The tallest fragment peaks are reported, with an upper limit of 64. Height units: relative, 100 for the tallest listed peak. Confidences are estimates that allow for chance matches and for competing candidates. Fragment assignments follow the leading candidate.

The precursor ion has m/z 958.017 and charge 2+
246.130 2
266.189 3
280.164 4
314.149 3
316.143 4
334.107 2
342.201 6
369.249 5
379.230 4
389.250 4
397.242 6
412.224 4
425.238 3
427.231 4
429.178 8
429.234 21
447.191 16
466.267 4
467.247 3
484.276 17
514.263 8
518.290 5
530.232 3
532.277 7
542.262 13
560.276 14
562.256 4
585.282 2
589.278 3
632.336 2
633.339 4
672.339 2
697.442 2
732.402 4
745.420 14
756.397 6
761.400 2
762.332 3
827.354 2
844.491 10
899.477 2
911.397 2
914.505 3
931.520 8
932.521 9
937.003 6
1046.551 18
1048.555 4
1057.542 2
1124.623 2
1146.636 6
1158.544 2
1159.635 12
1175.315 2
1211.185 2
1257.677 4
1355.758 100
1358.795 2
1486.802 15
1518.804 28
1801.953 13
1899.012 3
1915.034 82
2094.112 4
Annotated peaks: 389.250 (y3 +TLR); 518.290 (y4 +E); 632.336 (y5 +N); 745.420 (y6 +L); 844.491 (y7 +V); 931.520 (y8 +S); 466.267 (y8 2+); 1046.551 (y9 +D); 1159.635 (y10 +L); 1355.758 (y12 +PV); 1486.802 (y13 +M); 1801.953 (y16 +LDS); 342.201 (b3 +ILD); 429.234 (b4 +S); 560.276 (b5 +M); 756.397 (b7 +PV); 914.505 (y8-NH3); 542.262 (b5-H2O); 532.277 (a5); 1915.034 (prec); 334.107 (internal-DSM); 425.238 (internal-PVLD); 447.191 (internal-LDSM); 932.521 (y8 isotope)
Peptide call: ILDSMPVLDSVLNETLR
Confidence: high
PTMs: none | Molecular formula: C83H143N21O28S | Calculated mass: 1914.0132 Da | Explained intensity: 68% | Bond coverage: 12 of 16 | Source protein: Prostacyclin synthase (Ptgis, O35074) | Protein's organism: Mus musculus | Neutral mass: 1914.019 Da | Order taken from the database: L2-D3, P6-V7, T15-R17

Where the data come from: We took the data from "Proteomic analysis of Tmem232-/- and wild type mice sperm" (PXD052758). The biological source of the sample is Mus musculus. Sample details: material: sperm from caudal epididymis; time: 8 weeks old; multiplexed genotypes: Tmem232 knockout and wild type. Digestion was done with trypsin. The mass spectrometer was timsTOF Pro. Multiply charged fragments may be listed at their singly charged m/z, since the data were charge-deconvoluted.